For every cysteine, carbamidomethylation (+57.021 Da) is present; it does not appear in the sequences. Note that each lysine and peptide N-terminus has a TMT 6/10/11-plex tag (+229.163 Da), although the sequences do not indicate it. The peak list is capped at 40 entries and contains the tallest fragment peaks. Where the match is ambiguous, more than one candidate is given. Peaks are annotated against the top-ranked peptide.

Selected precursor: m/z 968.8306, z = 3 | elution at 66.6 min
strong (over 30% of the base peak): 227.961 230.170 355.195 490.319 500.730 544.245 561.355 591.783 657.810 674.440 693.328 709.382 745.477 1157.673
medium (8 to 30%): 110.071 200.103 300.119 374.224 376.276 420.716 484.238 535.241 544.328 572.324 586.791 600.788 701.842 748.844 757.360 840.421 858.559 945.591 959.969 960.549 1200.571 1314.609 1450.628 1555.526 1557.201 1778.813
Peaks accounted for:
mz,ion
376.276,y1
490.319,y2
561.355,y3
674.440,y4
745.477,y5
858.559,y6
945.591,y7
1157.673,y9
572.324,b3
709.382,b4
355.195,b4^2+
840.421,b5
420.716,b5^2+
500.730,b6^2+
544.245,b7^2+
1200.571,b8
600.788,b8^2+
1314.609,b9
657.810,b9^2+
693.328,b10^2+
757.360,b11^2+
535.241,b7-H2O^2+
591.783,b8-H2O^2+
748.844,b11-NH3^2+
544.328,a3
200.103,internal AQ
300.119,internal PDS
484.238,internal PDSLA
110.071,immonium H
230.170,intact tag
Plausible peptides:
* EVNHMCSLNAQAYPDSLALANK (confident)
Mods: only the fixed ones | Calculated mass: 2903.4675 Da | Precursor mass error: +0.8 ppm | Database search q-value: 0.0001 | Protein: DNA damage-binding protein 1 (pic, Q9XYZ5) | Order not shown by the fragments: E1-N3, A12-Y13, P14-D15

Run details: The sample is from Drosophila melanogaster. The study asks how the Cul4-DDB1 substrate receptor BRWD3 controls H3K4 methylation in Drosophila. Anti-HA immunoprecipitates from embryos expressing BRWD3-HA and from Oregon-R control embryos (three biological replicates each) were TMT-labelled, pooled and analysed together to find BRWD3 interactors. Recorded for this sample: material: embryos; time: 18-24 h after egg laying; extract: anti-HA immunoprecipitation; mixed conditions: BRWD3-HA IP and Oregon-R control IP, 3 replicates each. Cleavage enzyme: trypsin. Recorded with HCD fragmentation (instrument: Orbitrap Fusion).